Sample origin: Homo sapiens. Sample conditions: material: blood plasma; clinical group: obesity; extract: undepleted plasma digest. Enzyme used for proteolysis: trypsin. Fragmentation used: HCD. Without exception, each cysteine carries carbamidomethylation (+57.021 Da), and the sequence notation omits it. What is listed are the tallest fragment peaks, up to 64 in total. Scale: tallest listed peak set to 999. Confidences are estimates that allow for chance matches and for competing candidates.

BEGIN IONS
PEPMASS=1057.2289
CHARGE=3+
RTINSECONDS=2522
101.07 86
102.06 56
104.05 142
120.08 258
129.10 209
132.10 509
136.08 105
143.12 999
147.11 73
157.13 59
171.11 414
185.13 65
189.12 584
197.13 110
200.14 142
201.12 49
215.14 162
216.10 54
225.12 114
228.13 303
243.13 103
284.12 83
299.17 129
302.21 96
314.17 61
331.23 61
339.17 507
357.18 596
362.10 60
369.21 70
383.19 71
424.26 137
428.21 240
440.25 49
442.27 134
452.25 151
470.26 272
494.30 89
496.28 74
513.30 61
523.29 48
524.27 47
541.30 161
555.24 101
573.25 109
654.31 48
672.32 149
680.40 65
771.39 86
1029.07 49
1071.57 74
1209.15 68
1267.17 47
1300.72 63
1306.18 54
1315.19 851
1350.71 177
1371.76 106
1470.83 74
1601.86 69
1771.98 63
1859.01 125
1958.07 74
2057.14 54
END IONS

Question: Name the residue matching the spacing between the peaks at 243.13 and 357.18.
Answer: For a gap of 114.05, the match is asparagine (N), with residue mass 114.04.

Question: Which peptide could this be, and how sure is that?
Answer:
- EINLAPDSSSVVVSGLMVATKYEVSVYALK | almost certain

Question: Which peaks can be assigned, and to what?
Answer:
147.11  y1
331.23  y3
494.30  y4
680.40  y6
1071.57  y9
1300.72  y11
1371.76  y12
1470.83  y13
1601.86  y14
1771.98  y16
1859.01  y17
1958.07  y18
2057.14  y19
1029.07  y19++
1209.15  y23++
1315.19  y25++
1350.71  y26++
243.13  b2
357.18  b3
470.26  b4
541.30  b5
129.10  y1-H2O
1306.18  y25-H2O++
225.12  b2-H2O
339.17  b3-H2O
452.25  b4-H2O
523.29  b5-H2O
524.27  b5-NH3
102.06  a1
215.14  a2
442.27  a4
513.30  a5
143.12  int(GL-CO)
157.13  int(LA-CO)
171.11  int(GL)
185.13  int(LA)
200.14  int(IN-CO)
228.13  int(IN)
284.12  int(APD)
299.17  int(NLA)
573.25  int(PDSSSV)
104.05  imm(M)
136.08  imm(Y)

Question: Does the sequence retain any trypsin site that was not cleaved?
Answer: It contains 1, located after K21.